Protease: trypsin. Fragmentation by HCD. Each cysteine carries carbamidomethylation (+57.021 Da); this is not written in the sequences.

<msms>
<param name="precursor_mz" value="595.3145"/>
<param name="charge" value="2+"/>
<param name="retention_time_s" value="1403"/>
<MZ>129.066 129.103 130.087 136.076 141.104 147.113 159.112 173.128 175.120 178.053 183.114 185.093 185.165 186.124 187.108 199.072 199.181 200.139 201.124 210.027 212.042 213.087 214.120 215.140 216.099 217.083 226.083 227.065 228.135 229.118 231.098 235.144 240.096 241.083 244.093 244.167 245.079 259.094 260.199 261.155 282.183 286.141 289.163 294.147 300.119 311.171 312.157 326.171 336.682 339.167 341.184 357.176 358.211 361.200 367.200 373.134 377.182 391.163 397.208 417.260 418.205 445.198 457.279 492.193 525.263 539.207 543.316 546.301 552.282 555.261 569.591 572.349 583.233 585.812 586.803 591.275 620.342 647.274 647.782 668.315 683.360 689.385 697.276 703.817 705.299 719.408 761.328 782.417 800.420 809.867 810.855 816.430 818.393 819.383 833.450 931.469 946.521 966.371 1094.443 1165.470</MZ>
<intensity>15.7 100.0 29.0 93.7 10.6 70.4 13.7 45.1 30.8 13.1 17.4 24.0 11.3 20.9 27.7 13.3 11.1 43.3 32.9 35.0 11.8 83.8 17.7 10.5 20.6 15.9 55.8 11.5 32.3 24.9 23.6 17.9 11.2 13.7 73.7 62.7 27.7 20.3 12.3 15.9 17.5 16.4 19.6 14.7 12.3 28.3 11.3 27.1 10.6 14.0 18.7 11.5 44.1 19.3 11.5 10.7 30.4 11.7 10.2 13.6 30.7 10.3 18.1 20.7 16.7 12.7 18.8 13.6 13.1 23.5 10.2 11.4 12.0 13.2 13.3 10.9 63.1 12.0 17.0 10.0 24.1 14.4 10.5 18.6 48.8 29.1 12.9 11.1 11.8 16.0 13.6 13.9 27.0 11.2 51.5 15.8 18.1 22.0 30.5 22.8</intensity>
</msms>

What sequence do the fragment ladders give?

A precursor at m/z 595.3145 with charge 2+ means a neutral mass of 1188.614 Da.

From a start of water plus a proton (19.018), the y ions read from the C-terminal end:
y1 147.113: +128.095 = K
y2 244.167: +97.054 = P
y3 358.211: +114.044 = N
y4 457.279: +99.068 = V
y5 620.342: +163.063 = Y
y6 719.408: +99.066 = V
y7 833.450: +114.042 = N
y8 946.521: +113.071 = L/I
The gap from the last y ion to the whole peptide (MH+) is 243.10, which corresponds to perhaps D + Q, or E + N, or G + W (order unknown)

b ladder (N-terminus first), start = proton (1.007):
b2 244.093: +243.086 = perhaps D + Q, or E + N, or G + W (order unknown)
b3 357.176: +113.083 = L/I

That gives [243.086]LNVYVNPK; these steps do not settle the rest. Read L as L or I.

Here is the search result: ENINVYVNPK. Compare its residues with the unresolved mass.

EN accounts for the 243.086 gap (calc. 243.086).
Whole peptide: calculated 1188.614 Da, measured 1188.614.

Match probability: 0.99
Fragment matches: 129.103 y1-H2O | 130.087 y1-NH3 | 136.076 imm Y | 147.113 y1 | 216.099 a2 | 226.083 b2-H2O | 227.065 b2-NH3 | 244.093 b2 | 244.167 y2 | 311.171 internal VNP | 339.167 b3-H2O | 341.184 y3-NH3 | 357.176 b3 | 358.211 y3 | 377.182 internal NVY | 457.279 y4 | 552.282 b5-H2O | 586.803 precursor-NH3 2+ | 620.342 y5 | 719.408 y6 | 816.430 y7-NH3 | 833.450 y7 | 946.521 y8